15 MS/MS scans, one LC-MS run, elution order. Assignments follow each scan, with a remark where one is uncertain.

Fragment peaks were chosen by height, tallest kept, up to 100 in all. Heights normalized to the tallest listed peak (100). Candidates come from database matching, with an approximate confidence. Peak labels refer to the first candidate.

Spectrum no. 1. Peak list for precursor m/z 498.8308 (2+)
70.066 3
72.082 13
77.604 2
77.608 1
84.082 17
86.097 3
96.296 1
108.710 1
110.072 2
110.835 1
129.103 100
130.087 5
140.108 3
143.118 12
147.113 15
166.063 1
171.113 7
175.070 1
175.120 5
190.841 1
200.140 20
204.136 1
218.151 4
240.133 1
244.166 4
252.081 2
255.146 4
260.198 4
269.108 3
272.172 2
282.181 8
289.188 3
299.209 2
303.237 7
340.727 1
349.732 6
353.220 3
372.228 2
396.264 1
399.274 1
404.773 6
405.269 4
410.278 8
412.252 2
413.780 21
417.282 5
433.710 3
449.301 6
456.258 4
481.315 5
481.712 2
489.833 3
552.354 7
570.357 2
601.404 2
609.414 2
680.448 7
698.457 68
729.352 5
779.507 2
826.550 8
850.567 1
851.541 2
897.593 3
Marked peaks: 147.11 y1 +K, 218.15 y2 +A, 289.19 y3 +A, 417.28 y4 +K, 601.40 y5 +K[Propionyl], 698.46 y6 +P, 349.73 y6^2+, 826.55 y7 +K, 413.78 y7^2+, 897.59 y8 +A, 449.30 y8^2+, 171.11 b2 +VA, 299.21 b3 +K, 396.26 b4 +P, 779.51 b7 +K[Propionyl]KA, 129.10 y1-H2O, 130.09 y1-NH3, 200.14 y2-H2O, 399.27 y4-H2O, 405.27 y7-NH3^2+, 282.18 b3-NH3, 143.12 a2, 489.83 parent-H2O^2+, 410.28 internal KPK[Propionyl], 481.32 internal AKPK[Propionyl], 552.35 internal PK[Propionyl]KAA, 70.07 P immonium, 72.08 V immonium, 84.08 K-NH3 immonium
First choice: VAKPK[Propionyl]KAAK (prob. 90%)

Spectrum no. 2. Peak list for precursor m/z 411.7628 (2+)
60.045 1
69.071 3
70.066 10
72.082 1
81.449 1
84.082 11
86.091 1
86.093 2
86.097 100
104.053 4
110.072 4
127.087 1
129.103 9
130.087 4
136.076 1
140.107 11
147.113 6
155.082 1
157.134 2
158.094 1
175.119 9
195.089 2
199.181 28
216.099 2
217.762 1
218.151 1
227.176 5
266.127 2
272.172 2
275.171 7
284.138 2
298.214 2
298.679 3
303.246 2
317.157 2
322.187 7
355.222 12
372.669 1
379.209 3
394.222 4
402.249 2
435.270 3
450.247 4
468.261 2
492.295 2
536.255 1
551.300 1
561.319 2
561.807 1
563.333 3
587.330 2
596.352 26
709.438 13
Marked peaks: 147.11 y1 +K, 218.15 y2 +A, 275.17 y3 +G, 596.35 y5 +K[Propionyl]H, 298.68 y5^2+, 709.44 y6 +L, 355.22 y6^2+, 227.18 b2 +IL, 129.10 y1-H2O, 130.09 y1-NH3, 394.22 y4-H2O, 199.18 a2, 195.09 internal HG, 266.13 internal HGA, 298.21 internal LK[Propionyl], 322.19 internal K[Propionyl]H, 379.21 internal K[Propionyl]HG, 435.27 internal LK[Propionyl]H, 450.25 internal K[Propionyl]HGA, 492.30 internal LK[Propionyl]HG, 84.08 K-NH3 immonium, 86.10 L/I immonium, 110.07 H immonium
First choice: ILK[Propionyl]HGAK (prob. 75%)

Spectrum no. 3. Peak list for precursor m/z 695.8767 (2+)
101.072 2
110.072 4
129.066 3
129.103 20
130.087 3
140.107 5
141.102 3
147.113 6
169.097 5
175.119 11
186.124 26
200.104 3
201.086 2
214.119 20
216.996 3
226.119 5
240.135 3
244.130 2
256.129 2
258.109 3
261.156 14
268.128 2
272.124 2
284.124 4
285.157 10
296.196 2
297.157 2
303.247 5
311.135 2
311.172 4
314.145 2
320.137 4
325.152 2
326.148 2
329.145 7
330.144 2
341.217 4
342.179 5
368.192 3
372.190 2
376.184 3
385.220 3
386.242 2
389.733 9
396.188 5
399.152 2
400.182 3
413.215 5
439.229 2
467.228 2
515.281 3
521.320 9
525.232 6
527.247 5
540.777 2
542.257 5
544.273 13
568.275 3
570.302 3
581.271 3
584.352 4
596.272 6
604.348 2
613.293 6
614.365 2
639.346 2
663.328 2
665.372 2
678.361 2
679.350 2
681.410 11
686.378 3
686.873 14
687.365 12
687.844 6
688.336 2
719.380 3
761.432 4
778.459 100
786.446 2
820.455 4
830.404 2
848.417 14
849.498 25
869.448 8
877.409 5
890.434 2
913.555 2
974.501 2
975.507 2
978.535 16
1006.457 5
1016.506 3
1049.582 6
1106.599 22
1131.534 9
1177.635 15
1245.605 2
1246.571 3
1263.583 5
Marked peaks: 175.12 y1 +R, 584.35 y4 +PQK[Propionyl], 681.41 y5 +P, 778.46 y6 +P, 389.73 y6^2+, 849.50 y7 +A, 978.54 y8 +E, 1049.58 y9 +A, 1106.60 y10 +G, 1177.64 y11 +A, 214.12 b2 +NV, 285.16 b3 +A, 342.18 b4 +G, 413.22 b5 +A, 542.26 b6 +E, 613.29 b7 +A, 761.43 y6-NH3, 268.13 b3-NH3, 325.15 b4-NH3, 396.19 b5-NH3, 525.23 b6-NH3, 596.27 b7-NH3, 186.12 a2, 385.22 a5, 686.87 parent-H2O^2+, 687.37 parent-NH3^2+, 129.07 internal AG, 141.10 internal AP-CO, 169.10 internal AP, 200.10 internal AGA, 201.09 internal AE, 226.12 internal PQ, 258.11 internal GAE, 272.12 internal AEA, 329.15 internal AGAE, 604.35 internal PPPQK[Propionyl], 101.07 Q immonium
First choice: NVAGAEAPPPQK[Propionyl]R (prob. 90%)

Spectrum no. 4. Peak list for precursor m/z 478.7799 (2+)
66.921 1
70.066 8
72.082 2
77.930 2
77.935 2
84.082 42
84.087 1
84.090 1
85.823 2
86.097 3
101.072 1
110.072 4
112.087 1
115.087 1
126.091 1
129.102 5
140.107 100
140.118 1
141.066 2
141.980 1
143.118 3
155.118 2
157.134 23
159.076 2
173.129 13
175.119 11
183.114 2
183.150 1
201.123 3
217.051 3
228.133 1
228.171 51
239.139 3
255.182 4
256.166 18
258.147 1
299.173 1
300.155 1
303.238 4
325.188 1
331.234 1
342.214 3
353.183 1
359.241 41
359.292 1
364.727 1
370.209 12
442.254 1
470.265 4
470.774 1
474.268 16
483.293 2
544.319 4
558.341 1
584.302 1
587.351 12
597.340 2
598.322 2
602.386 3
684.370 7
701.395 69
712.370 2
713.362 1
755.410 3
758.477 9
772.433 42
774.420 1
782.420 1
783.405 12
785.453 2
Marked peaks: 175.12 y1 +R, 359.24 y2 +K[Propionyl], 474.27 y3 +D, 587.35 y4 +L, 701.40 y5 +N, 772.43 y6 +A, 256.17 b2 +K[Propionyl]A, 370.21 b3 +N, 483.29 b4 +L, 598.32 b5 +D, 684.37 y5-NH3, 755.41 y6-NH3, 239.14 b2-NH3, 353.18 b3-NH3, 157.13 a1, 228.17 a2, 342.21 a3, 470.27 parent-NH3^2+, 228.13 internal NL, 299.17 internal ANL, 300.16 internal DK[Propionyl], 86.10 L/I immonium, 112.09 R-NH3 immonium
First choice: K[Propionyl]ANLDK[Propionyl]R (prob. 85%)

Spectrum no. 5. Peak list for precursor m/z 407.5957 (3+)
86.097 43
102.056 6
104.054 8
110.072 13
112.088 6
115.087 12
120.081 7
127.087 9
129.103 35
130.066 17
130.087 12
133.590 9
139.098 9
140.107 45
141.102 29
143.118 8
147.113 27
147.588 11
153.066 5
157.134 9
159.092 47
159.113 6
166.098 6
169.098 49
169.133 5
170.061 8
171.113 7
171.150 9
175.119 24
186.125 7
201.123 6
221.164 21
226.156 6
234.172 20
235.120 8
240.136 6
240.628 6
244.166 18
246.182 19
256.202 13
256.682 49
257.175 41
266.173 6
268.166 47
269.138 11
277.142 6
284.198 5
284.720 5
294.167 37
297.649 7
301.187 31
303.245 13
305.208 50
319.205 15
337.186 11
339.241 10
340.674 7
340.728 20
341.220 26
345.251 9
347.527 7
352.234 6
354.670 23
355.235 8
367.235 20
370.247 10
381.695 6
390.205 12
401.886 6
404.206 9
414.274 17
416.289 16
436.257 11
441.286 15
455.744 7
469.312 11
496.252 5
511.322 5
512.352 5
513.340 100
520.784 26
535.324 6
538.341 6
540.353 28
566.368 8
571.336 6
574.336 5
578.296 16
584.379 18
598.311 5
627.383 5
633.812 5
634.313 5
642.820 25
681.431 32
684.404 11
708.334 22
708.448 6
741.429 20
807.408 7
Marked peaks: 147.11 y1 +K, 246.18 y2 +V, 345.25 y3 +V, 416.29 y4 +A, 513.34 y5 +P, 257.18 y5^2+, 584.38 y6 +A, 681.43 y7 +P, 341.22 y7^2+, 186.13 b2 +GK, 370.25 b3 +K[Propionyl], 469.31 b4 +V, 540.35 b5 +A, 319.21 b6^2+ +P, 708.45 b7 +A, 129.10 y1-H2O, 130.09 y1-NH3, 169.10 b2-NH3, 352.23 b3-H2O, 226.16 b4-H2O^2+, 240.14 internal APA, 268.17 internal VAP, 337.19 internal APAP, 355.24 internal K[Propionyl]VA, 367.24 internal PAVV, 436.26 internal PAPAV, 535.32 internal PAPAVV
First choice: GKK[Propionyl]VAPAPAVVK (prob. 85%)

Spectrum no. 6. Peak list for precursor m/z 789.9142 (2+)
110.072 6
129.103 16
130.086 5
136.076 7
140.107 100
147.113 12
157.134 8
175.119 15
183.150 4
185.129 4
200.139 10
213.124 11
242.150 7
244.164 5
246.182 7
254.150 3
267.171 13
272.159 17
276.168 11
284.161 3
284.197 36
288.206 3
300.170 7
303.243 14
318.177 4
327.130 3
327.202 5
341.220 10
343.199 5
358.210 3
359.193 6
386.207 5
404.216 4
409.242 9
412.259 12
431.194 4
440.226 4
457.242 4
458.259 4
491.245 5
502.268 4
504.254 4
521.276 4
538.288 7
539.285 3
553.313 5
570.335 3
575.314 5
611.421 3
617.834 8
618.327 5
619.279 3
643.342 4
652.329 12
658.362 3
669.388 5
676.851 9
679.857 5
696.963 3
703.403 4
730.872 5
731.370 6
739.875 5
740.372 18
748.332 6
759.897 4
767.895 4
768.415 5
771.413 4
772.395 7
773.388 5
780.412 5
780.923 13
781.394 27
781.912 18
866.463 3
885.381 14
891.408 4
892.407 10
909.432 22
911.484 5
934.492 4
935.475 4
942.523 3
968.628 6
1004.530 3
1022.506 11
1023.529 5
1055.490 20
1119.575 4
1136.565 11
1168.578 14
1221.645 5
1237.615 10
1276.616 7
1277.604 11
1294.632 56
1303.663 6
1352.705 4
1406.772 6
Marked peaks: 147.11 y1 +K, 246.18 y2 +V, 409.24 y3 +Y, 538.29 y4 +E, 652.33 y5 +N, 909.43 y7 +QE, 1022.51 y8 +I, 1136.57 y9 +N, 1237.62 y10 +T, 1294.63 y11 +G, 739.88 y12^2+ +K[Propionyl], 284.20 b2 +VK[Propionyl], 341.22 b3 +G, 669.39 b6 +TNI, 129.10 y1-H2O, 130.09 y1-NH3, 891.41 y7-H2O, 892.41 y7-NH3, 1276.62 y11-H2O, 1277.60 y11-NH3, 730.87 y12-H2O^2+, 731.37 y12-NH3^2+, 267.17 b2-NH3, 539.29 b5-NH3, 1023.53 b9-NH3, 780.41 parent-H2O^2+, 343.20 internal K[Propionyl]GT, 386.21 internal GTNI, 457.24 internal K[Propionyl]GTN, 136.08 Y immonium, 740.37 y12^2+ iso1
First choice: VK[Propionyl]GTNIQENEYVK isolated at M+1 (prob. 90%)

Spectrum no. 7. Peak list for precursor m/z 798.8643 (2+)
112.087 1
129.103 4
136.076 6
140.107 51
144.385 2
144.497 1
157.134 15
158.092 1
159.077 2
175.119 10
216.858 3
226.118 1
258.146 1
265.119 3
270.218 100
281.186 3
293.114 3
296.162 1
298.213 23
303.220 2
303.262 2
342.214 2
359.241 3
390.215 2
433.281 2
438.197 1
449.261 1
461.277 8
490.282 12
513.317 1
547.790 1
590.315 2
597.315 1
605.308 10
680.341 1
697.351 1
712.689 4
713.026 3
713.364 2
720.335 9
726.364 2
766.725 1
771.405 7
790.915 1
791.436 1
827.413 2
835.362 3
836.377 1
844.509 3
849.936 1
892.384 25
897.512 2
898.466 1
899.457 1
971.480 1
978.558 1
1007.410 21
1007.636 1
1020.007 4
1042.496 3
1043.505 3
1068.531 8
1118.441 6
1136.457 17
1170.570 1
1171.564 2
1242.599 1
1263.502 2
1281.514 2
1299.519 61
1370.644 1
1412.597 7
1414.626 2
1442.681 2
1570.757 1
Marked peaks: 175.12 y1 +R, 359.24 y2 +K[Propionyl], 490.28 y3 +M, 605.31 y4 +D, 720.34 y5 +D, 835.36 y6 +D, 892.38 y7 +G, 1007.41 y8 +D, 1136.46 y9 +E, 1299.52 y10 +Y, 1412.60 y11 +I, 298.21 b2 +K[Propionyl]I, 461.28 b3 +Y, 590.32 b4 +E, 158.09 y1-NH3, 342.21 y2-NH3, 1118.44 y9-H2O, 1281.51 y10-H2O, 281.19 b2-NH3, 157.13 a1, 270.22 a2, 433.28 a3, 265.12 internal YE-CO, 293.11 internal YE, 112.09 R-NH3 immonium, 136.08 Y immonium
First choice: K[Propionyl]IYEDGDDDMK[Propionyl]R (prob. 90%)

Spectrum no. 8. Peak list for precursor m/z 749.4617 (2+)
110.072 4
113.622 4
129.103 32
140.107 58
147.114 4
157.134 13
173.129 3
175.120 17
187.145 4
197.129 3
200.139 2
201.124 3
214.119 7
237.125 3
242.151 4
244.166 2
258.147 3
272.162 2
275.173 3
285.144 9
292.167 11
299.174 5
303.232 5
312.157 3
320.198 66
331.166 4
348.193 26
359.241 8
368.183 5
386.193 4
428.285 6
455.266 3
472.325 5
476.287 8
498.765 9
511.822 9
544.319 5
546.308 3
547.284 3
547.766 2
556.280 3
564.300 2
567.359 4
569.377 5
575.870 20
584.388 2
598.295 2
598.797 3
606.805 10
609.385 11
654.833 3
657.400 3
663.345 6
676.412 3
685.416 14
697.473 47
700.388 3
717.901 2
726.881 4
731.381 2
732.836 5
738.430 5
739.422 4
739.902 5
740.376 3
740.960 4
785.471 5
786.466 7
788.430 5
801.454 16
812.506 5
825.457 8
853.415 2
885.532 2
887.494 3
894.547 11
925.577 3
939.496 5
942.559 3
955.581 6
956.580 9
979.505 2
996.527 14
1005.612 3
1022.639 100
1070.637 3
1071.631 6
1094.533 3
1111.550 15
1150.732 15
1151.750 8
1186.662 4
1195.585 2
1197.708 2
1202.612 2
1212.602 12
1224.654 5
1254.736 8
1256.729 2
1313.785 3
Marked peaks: 147.11 y1 +K, 428.29 y3 +PK[Propionyl], 584.39 y4 +R, 697.47 y5 +L, 812.51 y6 +D, 925.58 y7 +L, 1022.64 y8 +P, 511.82 y8^2+, 1150.73 y9 +K, 575.87 y9^2+, 1313.79 y10 +Y, 657.40 y10^2+, 348.19 b2 +K[Propionyl]Y, 476.29 b3 +K, 801.45 b6 +PLD, 1070.64 b8 +LR, 676.41 b10^2+ +PK[Propionyl], 129.10 y1-H2O, 567.36 y4-NH3, 1005.61 y8-NH3, 331.17 b2-NH3, 157.13 a1, 320.20 a2, 292.17 internal YK
First choice: K[Propionyl]YKPLDLRPK[Propionyl]K (prob. 85%)

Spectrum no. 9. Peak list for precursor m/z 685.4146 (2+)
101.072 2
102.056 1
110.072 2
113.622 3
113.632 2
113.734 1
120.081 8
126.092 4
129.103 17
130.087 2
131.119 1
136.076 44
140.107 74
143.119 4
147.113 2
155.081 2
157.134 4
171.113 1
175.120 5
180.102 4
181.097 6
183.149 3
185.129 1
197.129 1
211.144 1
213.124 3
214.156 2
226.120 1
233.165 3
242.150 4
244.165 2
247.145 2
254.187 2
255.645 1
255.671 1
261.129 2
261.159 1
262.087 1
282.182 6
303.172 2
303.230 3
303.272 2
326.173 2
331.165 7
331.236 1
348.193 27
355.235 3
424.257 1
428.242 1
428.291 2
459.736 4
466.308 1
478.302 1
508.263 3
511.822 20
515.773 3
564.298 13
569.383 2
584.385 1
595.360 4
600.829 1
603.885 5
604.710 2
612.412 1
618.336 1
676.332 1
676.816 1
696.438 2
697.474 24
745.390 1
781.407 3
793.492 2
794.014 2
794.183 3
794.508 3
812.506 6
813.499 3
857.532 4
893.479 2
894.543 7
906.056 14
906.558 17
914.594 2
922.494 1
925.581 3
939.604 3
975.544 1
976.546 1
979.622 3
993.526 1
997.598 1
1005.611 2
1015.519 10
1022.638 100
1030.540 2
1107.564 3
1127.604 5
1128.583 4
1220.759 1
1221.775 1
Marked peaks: 147.11 y1 +K, 331.24 y2 +K[Propionyl], 428.29 y3 +P, 584.39 y4 +R, 697.47 y5 +L, 812.51 y6 +D, 925.58 y7 +L, 1022.64 y8 +P, 511.82 y8^2+, 603.89 y9^2+ +K[Propionyl], 348.19 b2 +YK[Propionyl], 129.10 y1-H2O, 130.09 y1-NH3, 1005.61 y8-NH3, 331.17 b2-NH3, 183.15 internal PL-CO, 211.14 internal PL, 254.19 internal K[Propionyl]P-CO, 282.18 internal K[Propionyl]P, 326.17 internal PLD, 595.36 internal PLDLR, 136.08 Y immonium
First choice: YK[Propionyl]PLDLRPK[Propionyl]K (prob. 90%)

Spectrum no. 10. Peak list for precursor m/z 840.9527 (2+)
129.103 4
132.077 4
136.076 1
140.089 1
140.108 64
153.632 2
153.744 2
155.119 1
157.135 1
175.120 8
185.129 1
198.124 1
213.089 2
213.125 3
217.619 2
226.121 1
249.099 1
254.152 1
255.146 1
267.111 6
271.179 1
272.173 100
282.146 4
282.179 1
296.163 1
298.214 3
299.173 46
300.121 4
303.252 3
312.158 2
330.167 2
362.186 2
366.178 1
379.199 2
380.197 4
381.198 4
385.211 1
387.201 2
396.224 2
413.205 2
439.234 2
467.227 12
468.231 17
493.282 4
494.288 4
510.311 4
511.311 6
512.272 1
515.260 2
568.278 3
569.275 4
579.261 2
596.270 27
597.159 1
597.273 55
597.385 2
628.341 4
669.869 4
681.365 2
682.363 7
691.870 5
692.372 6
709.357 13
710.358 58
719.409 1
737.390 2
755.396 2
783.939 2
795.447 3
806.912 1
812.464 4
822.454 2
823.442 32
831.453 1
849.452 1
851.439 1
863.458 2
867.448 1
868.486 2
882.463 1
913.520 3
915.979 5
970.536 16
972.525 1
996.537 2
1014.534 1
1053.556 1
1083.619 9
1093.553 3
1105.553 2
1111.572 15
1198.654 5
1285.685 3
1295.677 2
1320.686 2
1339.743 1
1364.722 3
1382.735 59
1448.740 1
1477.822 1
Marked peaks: 175.12 y1 +R, 272.17 y2 +P, 387.20 y3 +D, 515.26 y4 +Q, 628.34 y5 +L, 812.46 y6 +K[Propionyl], 913.52 y7 +T, 970.54 y8 +G, 1083.62 y9 +L, 1198.65 y10 +D, 1285.69 y11 +S, 1382.74 y12 +P, 691.87 y12^2+, 783.94 y13^2+ +K[Propionyl], 299.17 b2 +NK[Propionyl], 396.22 b3 +P, 1053.56 b9, 255.15 y2-NH3, 795.45 y6-NH3, 1364.72 y12-H2O, 282.15 b2-NH3, 379.20 b3-NH3, 851.44 b8-H2O, 271.18 a2, 300.12 internal PSD, 413.21 internal PSDL, 692.37 y12^2+ iso1
First choice: NK[Propionyl]PSDLGTK[Propionyl]LQDPR (prob. 90%)

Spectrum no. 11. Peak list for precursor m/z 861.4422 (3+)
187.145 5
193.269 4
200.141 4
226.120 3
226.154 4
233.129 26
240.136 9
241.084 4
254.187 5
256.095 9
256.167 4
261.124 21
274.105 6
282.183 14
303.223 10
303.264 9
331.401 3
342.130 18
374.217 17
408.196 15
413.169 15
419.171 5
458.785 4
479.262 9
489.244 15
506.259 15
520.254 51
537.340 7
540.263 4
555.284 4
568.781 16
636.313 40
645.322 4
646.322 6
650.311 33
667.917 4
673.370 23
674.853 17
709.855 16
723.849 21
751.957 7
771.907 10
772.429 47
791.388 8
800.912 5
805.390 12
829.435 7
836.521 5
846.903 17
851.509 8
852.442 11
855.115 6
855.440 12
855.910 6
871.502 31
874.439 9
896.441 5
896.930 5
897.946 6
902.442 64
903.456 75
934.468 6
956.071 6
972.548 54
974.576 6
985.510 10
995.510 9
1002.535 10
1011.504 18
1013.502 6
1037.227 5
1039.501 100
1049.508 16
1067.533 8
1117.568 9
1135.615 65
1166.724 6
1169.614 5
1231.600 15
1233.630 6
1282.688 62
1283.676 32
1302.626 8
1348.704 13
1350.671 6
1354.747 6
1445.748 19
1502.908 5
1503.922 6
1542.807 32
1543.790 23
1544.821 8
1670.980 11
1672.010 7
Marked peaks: 374.22 y3 +QAR, 489.24 y4 +D, 673.37 y5 +K[Propionyl], 772.43 y6 +V, 871.50 y7 +V, 972.55 y8 +T, 1135.62 y9 +Y, 1282.69 y10 +F, 1445.75 y11 +Y, 1542.81 y12 +P, 771.91 y12^2+, 902.44 b8, 1039.50 b9 +H, 520.25 b9^2+, 568.78 b10^2+ +P, 650.31 b11^2+ +Y, 723.85 b12^2+ +F, 805.39 b13^2+ +Y, 855.91 b14^2+ +T, 846.90 b14-H2O^2+, 896.44 b15-H2O^2+, 896.93 b15-NH3^2+, 187.15 a2, 1011.50 a9, 855.44 parent-NH3^3+, 233.13 internal PY-CO, 261.12 internal PY, 408.20 internal PYF
First choice: LTAREAMEHPYFYTVVK[Propionyl]DQAR isolated at M+1 (prob. 90%)

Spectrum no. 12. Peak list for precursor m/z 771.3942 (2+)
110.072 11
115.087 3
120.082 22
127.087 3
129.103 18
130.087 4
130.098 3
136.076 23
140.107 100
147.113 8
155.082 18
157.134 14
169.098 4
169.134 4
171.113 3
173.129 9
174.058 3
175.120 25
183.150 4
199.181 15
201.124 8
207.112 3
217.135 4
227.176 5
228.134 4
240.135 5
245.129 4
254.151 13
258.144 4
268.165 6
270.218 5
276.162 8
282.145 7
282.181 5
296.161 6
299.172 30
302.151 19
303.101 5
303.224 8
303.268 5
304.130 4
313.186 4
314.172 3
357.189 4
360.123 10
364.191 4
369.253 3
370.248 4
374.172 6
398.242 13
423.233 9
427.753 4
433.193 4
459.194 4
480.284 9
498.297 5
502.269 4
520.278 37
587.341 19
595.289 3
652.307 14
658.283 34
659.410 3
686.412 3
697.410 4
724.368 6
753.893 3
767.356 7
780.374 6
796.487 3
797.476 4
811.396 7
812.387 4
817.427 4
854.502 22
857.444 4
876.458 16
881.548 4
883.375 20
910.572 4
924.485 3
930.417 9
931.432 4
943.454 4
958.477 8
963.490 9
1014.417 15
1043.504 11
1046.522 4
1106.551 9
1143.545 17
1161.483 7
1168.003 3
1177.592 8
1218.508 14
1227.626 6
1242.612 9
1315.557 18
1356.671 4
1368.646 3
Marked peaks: 147.11 y1 +K, 520.28 y4 +PFE, 724.37 y6 +GF, 811.40 y7 +S, 958.48 y8 +F, 1143.55 y10 +GQ, 1242.61 y11 +V, 1356.67 y12 +N, 299.17 b2 +K[Propionyl]N, 398.24 b3 +V, 817.43 b7, 129.10 y1-H2O, 130.09 y1-NH3, 258.14 y2-H2O, 502.27 y4-H2O, 282.15 b2-NH3, 357.19 b6-NH3^2+, 157.13 a1, 370.25 a3, 302.15 internal GFP, 374.17 internal PFE, 120.08 F immonium
First choice: K[Propionyl]NVGQFSGFPFEK isolated at M+1 (prob. 75%)

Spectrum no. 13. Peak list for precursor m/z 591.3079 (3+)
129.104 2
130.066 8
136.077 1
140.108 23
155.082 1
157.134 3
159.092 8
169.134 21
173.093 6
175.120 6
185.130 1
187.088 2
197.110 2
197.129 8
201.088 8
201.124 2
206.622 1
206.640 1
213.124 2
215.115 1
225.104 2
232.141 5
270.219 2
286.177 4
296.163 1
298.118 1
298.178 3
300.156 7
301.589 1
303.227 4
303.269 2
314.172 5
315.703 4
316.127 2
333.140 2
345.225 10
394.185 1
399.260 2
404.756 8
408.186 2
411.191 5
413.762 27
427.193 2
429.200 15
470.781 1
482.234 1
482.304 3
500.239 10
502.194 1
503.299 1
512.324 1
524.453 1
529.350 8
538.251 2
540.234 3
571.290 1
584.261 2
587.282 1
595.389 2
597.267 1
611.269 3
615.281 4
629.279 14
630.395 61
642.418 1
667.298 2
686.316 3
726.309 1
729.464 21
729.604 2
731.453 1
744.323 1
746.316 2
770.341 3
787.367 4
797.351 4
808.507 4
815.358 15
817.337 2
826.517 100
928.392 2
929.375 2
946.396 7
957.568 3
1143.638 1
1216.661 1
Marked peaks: 175.12 y1 +R, 232.14 y2 +G, 345.23 y3 +L, 529.35 y4 +K[Propionyl], 630.40 y5 +T, 315.70 y5^2+, 729.46 y6 +V, 826.52 y7 +P, 413.76 y7^2+, 957.57 y8 +M, 1143.64 y9 +W, 201.09 b2 +AE, 500.24 b4 +DK[Propionyl], 629.28 b5 +E, 815.36 b6 +W, 408.19 b6^2+, 946.40 b7 +M, 215.12 y2-NH3, 512.32 y4-NH3, 808.51 y7-H2O, 404.76 y7-H2O^2+, 611.27 b5-H2O, 797.35 b6-H2O, 928.39 b7-H2O, 929.38 b7-NH3, 173.09 a2, 787.37 a6, 169.13 internal PV-CO, 197.13 internal PV, 201.12 internal VT, 286.18 internal TK[Propionyl], 296.16 internal K[Propionyl]E-H2O, 298.18 internal PVT, 300.16 internal DK[Propionyl], 314.17 internal K[Propionyl]E, 399.26 internal TK[Propionyl]L, 411.19 internal EDK[Propionyl]-H2O, 429.20 internal EDK[Propionyl], 615.28 internal DK[Propionyl]EW, 159.09 W immonium
First choice: AEDK[Propionyl]EWMPVTK[Propionyl]LGR (prob. 90%)

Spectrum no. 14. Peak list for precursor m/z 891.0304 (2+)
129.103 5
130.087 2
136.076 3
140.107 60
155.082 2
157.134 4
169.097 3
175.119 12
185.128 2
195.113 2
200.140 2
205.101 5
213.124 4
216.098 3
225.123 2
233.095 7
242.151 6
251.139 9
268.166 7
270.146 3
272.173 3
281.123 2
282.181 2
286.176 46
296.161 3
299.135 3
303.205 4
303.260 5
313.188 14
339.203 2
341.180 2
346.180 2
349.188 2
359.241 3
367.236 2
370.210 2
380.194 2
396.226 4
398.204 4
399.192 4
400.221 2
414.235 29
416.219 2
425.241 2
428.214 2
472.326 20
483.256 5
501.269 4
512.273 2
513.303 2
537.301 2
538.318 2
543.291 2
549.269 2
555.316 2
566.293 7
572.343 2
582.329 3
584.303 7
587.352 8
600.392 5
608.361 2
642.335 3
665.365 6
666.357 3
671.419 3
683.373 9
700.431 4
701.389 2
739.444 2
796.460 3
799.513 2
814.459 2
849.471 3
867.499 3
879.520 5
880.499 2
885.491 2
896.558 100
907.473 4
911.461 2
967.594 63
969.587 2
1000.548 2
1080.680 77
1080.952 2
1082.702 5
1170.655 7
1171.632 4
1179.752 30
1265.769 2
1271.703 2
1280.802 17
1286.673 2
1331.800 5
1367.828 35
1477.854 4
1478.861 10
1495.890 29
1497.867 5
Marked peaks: 175.12 y1 +R, 359.24 y2 +K[Propionyl], 472.33 y3 +L, 587.35 y4 +D, 700.43 y5 +I, 799.51 y6 +V, 896.56 y7 +P, 967.59 y8 +A, 1080.68 y9 +L, 1179.75 y10 +V, 1280.80 y11 +T, 1367.83 y12 +S, 1495.89 y13 +Q, 286.18 b2 +TK[Propionyl], 414.24 b3 +Q, 501.27 b4 +S, 701.39 b6 +TV, 1478.86 y13-NH3, 739.44 y13-H2O^2+, 268.17 b2-H2O, 396.23 b3-H2O, 483.26 b4-H2O, 584.30 b5-H2O, 683.37 b6-H2O, 796.46 b7-H2O, 867.50 b8-H2O, 157.13 internal LA-CO, 169.10 internal AP, 185.13 internal LA, 216.10 internal QS, 282.18 internal LAP, 313.19 internal K[Propionyl]Q, 400.22 internal K[Propionyl]QS, 425.24 internal PVID
First choice: TK[Propionyl]QSTVLAPVIDLK[Propionyl]R (prob. 90%)

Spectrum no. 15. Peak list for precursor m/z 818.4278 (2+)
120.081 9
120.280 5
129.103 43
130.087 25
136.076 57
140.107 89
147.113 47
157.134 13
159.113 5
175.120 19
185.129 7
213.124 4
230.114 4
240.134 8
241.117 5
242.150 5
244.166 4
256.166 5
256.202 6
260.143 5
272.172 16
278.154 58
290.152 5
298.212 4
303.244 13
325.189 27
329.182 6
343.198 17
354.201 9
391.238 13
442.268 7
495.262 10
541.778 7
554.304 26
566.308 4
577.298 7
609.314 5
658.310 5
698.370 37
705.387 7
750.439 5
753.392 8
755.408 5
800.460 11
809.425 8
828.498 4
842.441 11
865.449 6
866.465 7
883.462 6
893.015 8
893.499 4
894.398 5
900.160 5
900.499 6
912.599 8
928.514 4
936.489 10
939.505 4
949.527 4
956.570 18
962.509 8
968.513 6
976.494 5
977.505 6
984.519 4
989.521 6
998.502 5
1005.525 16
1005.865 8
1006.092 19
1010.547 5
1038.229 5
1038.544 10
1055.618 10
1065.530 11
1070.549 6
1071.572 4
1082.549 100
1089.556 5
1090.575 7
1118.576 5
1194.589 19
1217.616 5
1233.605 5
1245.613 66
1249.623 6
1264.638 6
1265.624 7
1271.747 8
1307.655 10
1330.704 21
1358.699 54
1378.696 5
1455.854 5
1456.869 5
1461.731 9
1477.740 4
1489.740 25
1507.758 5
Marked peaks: 175.12 y1 +R, 566.31 y4 +MFL, 750.44 y5 +K[Propionyl], 865.45 y6 +D, 936.49 y7 +A, 1065.53 y8 +E, 1194.59 y9 +E, 1307.66 y10 +L, 1378.70 y11 +A, 329.18 b4, 442.27 b5 +L, 1070.55 b10, 1461.73 b13 +MFL, 240.13 b3-H2O, 753.39 b8-H2O, 159.11 a2, 809.43 parent-H2O^2+, 120.08 F immonium
First choice: VSAALEEADK[Propionyl]MFLR (prob. 40%)

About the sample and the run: The sample analysed here came from Homo sapiens. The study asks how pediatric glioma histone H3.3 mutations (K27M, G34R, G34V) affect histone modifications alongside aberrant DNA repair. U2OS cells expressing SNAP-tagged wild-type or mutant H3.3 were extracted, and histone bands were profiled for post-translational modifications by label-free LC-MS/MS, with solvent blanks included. Experimental condition: strain: U2OS; material: cells (histone gel bands from total extract). Enzymatic digestion was performed using trypsin. Acquisition details: instrument Q Exactive HF, fragmentation HCD.